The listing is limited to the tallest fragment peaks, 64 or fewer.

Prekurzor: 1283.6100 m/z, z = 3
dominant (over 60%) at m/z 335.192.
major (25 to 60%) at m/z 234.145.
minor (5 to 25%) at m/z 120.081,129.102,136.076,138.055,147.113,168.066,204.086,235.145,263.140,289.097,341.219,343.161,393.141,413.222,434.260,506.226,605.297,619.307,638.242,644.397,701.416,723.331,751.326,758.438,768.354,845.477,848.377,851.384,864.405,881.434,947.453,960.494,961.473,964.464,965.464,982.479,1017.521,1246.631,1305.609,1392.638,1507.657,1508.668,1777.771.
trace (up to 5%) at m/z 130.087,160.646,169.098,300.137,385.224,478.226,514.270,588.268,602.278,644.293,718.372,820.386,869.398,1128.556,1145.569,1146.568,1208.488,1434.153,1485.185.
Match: YVYDNLITPAMIC(+57.02)AGFLQGNVDSC(+57.02)QGDSGGPLVTSK selected as M+1, 85% or something unlisted, 15%
Theoretical neutral mass: 3846.7903 Da
Explained intensity: 80%
Protein: Transmembrane protease serine 2 (TMPRSS2, O15393)
Residues: 414-449
Taxon: Homo sapiens
Observed mass: 3847.808 Da (M+1 peak)
Order taken from the database: Y1-V2, Y3-L6, P9-Q18, G19-V21, P31-L32
Explained peaks:
335.192 y3
234.145 y2
845.477 y9
434.260 y4
1017.521 y11
758.438 y8
147.113 y1
768.354 b6
751.326 b6-NH3
864.405 b7-NH3
506.226 internal YDNL
1508.668 y15 iso1
235.145 a2
644.397 y6
965.464 b8-NH3
1507.657 y15
136.076 Y immonium
393.141 internal YDN
1392.638 y14
129.102 y1-H2O
982.479 b8
701.416 y7
263.140 b2
881.434 b7
1305.609 y13
960.494 y10
964.464 b8-H2O
120.081 F immonium
413.222 internal PAMI
289.097 internal C(+57.02)Q
343.161 internal DNL
1777.771 y18
638.242 b5-NH3
341.219 internal NLI
644.293 y13-H2O++
130.087 y1-NH3
1128.556 y12-NH3
169.098 internal PA
300.137 internal PAM
1146.568 y12 iso1
1145.569 y12

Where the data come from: Species: Homo sapiens. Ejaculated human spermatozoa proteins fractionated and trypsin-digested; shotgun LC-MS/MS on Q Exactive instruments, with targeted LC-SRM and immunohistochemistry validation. Sample details: material: ejaculated spermatozoa. Digestion was done with trypsin. Fragmentation used: HCD.